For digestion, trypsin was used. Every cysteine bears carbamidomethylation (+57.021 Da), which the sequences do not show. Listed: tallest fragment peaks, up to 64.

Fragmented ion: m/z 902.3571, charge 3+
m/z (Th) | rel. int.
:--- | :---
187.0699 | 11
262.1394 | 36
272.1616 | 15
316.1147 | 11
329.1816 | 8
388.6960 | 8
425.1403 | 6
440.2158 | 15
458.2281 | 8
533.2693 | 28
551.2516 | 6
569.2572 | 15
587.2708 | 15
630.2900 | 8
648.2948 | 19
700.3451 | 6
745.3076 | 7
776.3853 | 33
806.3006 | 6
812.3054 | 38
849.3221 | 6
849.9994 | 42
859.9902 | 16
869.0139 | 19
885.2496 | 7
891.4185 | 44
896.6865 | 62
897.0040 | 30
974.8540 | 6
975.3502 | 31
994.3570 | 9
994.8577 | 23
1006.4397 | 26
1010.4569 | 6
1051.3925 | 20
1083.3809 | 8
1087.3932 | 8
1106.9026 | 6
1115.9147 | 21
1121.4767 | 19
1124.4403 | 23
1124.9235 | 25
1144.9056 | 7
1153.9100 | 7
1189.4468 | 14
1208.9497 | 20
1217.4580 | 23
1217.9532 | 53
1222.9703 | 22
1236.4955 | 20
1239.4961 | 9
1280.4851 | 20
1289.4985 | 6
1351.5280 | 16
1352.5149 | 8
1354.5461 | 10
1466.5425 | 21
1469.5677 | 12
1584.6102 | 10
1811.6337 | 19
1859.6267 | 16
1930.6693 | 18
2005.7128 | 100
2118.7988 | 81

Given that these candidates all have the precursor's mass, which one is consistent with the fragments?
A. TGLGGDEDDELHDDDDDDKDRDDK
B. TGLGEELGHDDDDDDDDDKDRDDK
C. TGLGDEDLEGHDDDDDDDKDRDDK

The peptide is TGLGEELGHDDDDDDDDDKDRDDK (B).

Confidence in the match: 99%
Identified fragments: 187.07 -> internal-GE, 262.14 -> y(2), 272.16 -> b(3), 316.11 -> internal-GEE, 329.18 -> b(4), 388.70 -> y(6)++, 425.14 -> internal-GHDD, 440.22 -> b(5)-H2O, 458.23 -> b(5), 533.27 -> y(4), 569.26 -> b(6)-H2O, 587.27 -> b(6), 630.29 -> y(5)-H2O, 648.29 -> y(5), 700.35 -> b(7), 776.39 -> y(6), 891.42 -> y(7), 896.69 -> precursor-NH3+++, 974.85 -> y(16)++, 994.36 -> y(17)-H2O++, 994.86 -> y(17)-NH3++, 1006.44 -> y(8), 1051.39 -> y(18)-NH3++, 1115.91 -> y(19)-NH3++, 1121.48 -> y(9), 1124.44 -> y(19)++, 1208.95 -> y(21)-NH3++, 1217.46 -> y(21)++, 1217.95 -> y(21)++ M+1, 1236.50 -> y(10), 1239.50 -> b(12), 1351.53 -> y(11), 1354.55 -> b(13), 1466.54 -> y(12), 1469.57 -> b(14), 1584.61 -> b(15), 1811.63 -> y(15), 1930.67 -> y(16)-H2O, 2005.71 -> y(17), 2118.80 -> y(18)